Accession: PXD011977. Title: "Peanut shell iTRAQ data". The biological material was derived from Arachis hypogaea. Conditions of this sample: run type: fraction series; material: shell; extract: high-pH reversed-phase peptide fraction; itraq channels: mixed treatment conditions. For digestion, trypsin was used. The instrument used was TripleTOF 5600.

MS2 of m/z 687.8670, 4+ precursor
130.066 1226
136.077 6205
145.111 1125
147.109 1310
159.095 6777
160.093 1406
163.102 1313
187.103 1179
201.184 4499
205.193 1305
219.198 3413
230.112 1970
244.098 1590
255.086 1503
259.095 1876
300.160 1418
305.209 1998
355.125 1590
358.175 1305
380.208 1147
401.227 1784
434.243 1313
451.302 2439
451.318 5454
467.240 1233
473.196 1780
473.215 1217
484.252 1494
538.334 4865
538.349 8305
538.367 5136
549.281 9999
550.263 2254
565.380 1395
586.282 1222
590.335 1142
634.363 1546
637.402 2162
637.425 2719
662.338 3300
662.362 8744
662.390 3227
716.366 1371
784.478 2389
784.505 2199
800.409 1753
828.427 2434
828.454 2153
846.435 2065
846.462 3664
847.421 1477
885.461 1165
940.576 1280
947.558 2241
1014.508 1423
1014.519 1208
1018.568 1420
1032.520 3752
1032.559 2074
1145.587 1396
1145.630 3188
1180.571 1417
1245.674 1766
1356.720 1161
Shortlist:
1. [+304.2054]-EDLPSWLTQQDLAYFVSK[+304.2054] [99%]
Mods: an iTRAQ 8-plex tag on the N-terminus and an iTRAQ 8-plex tag on K18
Formula: C113[13C]14H194N28[15N]2O37
Error: -8.8 ppm
Bond coverage: 11 of 17
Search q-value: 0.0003
Stretches of unproven order: E1-D2, P4-S5, T8-L12
Interpreted peaks:
549.281: b2
662.362: b3
538.349: y2
136.077: imm Y
451.318: y1
1032.520: b6
846.462: b5
1145.630: b7
637.425: y3
784.478: y4
947.558: y5
828.454: b5-H2O
305.209: intact tag
230.112: int TQ
473.196: int TQQD
634.363: a3
484.252: int LPSW
1018.568: y6
1014.519: b6-H2O
1356.720: b9-H2O